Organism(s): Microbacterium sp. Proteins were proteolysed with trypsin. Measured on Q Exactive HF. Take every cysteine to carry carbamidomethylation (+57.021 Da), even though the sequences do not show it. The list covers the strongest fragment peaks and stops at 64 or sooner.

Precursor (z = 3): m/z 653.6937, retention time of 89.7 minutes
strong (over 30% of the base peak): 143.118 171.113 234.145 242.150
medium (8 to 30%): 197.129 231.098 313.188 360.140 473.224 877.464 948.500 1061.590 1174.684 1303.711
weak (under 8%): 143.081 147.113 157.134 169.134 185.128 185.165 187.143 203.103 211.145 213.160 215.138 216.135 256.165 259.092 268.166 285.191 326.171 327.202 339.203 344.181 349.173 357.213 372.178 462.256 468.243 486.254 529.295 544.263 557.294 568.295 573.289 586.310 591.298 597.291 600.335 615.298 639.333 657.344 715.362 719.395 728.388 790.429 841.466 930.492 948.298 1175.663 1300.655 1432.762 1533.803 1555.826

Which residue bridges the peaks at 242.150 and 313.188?
Spacing 71.038 -> alanine (A), residue mass 71.037.

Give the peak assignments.
| m/z | ion |
|---|---|
| 147.113 | y1 +K |
| 234.145 | y2 +S |
| 349.173 | y3 +D |
| 462.256 | y4 +I |
| 591.298 | y5 +E |
| 719.395 | y6 +K |
| 790.429 | y7 +A |
| 877.464 | y8 +S |
| 948.500 | y9 +A |
| 1061.590 | y10 +L |
| 1303.711 | y12 +EL |
| 1432.762 | y13 +E |
| 1533.803 | y14 +T |
| 171.113 | b2 +AV |
| 242.150 | b3 +A |
| 313.188 | b4 +A |
| 216.135 | y2-H2O |
| 573.289 | y5-H2O |
| 930.492 | y9-H2O |
| 143.118 | a2 |
| 285.191 | a4 |
| 143.081 | AA internal |
| 157.134 | AI-CO internal |
| 185.128 | AI internal |
| 187.143 | IT-CO internal |
| 197.129 | IT-H2O internal |
| 203.103 | TE-CO internal |
| 215.138 | IT internal |
| 231.098 | TE internal |
| 256.165 | AAI internal |
| 259.092 | EE internal |
| 326.171 | ITE-H2O internal |
| 344.181 | ITE internal |
| 357.213 | AAIT internal |
| 360.140 | TEE internal |
| 372.178 | EEL internal |
| 473.224 | ITEE internal |
| 486.254 | KEID internal |

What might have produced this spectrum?
AVAAITEELLASAKEIDSK, probability 99%